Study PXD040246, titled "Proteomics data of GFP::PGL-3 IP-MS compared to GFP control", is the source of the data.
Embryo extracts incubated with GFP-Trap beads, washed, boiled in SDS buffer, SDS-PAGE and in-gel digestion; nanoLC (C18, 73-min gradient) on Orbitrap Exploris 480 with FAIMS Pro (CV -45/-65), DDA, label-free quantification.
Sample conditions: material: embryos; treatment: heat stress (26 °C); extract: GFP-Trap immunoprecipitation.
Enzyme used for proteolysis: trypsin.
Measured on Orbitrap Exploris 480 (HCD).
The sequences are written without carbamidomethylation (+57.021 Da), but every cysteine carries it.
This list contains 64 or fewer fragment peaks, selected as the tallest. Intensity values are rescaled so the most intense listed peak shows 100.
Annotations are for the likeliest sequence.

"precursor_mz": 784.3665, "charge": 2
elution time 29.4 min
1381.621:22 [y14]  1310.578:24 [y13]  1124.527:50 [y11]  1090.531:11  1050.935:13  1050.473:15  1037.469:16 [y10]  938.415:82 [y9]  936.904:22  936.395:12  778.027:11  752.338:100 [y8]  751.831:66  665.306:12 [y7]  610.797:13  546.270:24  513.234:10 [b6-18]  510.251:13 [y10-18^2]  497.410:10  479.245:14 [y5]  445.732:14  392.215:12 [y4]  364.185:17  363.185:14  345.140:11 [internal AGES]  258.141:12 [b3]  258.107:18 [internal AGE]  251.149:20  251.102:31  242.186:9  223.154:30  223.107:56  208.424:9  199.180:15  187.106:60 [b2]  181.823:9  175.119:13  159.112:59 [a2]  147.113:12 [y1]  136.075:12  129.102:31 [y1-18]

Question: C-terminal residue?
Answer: The residue is lysine (K).

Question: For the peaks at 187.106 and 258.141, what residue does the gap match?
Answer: The residue mass of alanine (A) is 71.037, which matches the gap of 71.035.

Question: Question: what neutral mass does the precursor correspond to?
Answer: From (m/z − 1.00728) × 2 we get 1566.718 Da.

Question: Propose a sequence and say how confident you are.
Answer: SVAGESVWSDASTGSK
Est. probability: 0.99

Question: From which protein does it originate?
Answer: Autophagy-related protein 2 (atg-2, Q21480), residues 1332 to 1347.

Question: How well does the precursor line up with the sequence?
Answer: m/z (calc) = 784.3654; error = +1.4 ppm.